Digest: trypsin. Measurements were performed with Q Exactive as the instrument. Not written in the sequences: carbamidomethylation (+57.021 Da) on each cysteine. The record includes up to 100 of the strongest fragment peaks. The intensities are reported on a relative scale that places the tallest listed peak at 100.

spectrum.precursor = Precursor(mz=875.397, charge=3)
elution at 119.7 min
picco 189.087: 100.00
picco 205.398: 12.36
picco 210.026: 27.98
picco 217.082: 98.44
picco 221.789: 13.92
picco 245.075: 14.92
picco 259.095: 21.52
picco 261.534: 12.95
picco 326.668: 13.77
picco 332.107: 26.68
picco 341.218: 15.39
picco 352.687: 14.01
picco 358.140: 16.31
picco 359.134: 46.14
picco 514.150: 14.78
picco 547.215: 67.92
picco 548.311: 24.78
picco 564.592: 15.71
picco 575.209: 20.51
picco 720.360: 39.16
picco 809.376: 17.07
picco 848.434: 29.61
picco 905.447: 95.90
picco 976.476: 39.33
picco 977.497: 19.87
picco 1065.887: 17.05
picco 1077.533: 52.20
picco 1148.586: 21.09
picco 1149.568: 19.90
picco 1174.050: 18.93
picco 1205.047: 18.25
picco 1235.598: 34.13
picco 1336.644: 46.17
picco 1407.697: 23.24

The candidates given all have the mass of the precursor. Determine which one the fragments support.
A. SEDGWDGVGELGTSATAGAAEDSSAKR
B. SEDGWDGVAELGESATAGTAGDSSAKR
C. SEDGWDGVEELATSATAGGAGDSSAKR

C

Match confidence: very high, 99%
Interpreted peaks: y5 = 548.311, y7 +GD = 720.360, y9 +GA = 848.434, y10 +G = 905.447, y11 +A = 976.476, y12 +T = 1077.533, y13 +A = 1148.586, y14 +S = 1235.598, y15 +T = 1336.644, y16 +A = 1407.697, b2 +SE = 217.082, b3 +D = 332.107, b5 +GW = 575.209, a2 = 189.087, a5 = 547.215, internal-ED = 245.075, internal-DGW = 359.134